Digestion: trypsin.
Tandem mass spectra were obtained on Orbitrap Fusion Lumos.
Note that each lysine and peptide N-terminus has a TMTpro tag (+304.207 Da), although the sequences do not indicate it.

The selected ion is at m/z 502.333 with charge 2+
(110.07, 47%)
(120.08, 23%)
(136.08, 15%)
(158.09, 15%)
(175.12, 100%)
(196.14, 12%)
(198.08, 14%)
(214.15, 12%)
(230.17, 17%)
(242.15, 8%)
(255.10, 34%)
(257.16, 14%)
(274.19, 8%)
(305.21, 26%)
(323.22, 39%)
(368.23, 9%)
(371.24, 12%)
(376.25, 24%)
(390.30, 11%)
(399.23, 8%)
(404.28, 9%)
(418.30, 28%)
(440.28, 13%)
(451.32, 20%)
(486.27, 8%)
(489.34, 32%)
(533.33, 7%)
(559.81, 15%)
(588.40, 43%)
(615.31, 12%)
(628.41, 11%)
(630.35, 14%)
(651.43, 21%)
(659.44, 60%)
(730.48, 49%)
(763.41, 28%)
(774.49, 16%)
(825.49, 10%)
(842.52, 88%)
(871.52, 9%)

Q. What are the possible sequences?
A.
1. ALVAAVR (almost certain)

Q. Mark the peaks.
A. 158.09 [y1-17]; 175.12 [y1]; 242.15 [internal-VAA]; 257.16 [y2-17]; 274.19 [y2]; 305.21 [cleaved tag]; 376.25 [b1]; 399.23 [y4-17]; 489.34 [b2]; 588.40 [b3]; 628.41 [y6]; 659.44 [b4]; 730.48 [b5]

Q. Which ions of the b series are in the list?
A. b1, b2, b3, b4 and b5.

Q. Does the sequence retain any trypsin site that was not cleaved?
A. No, none.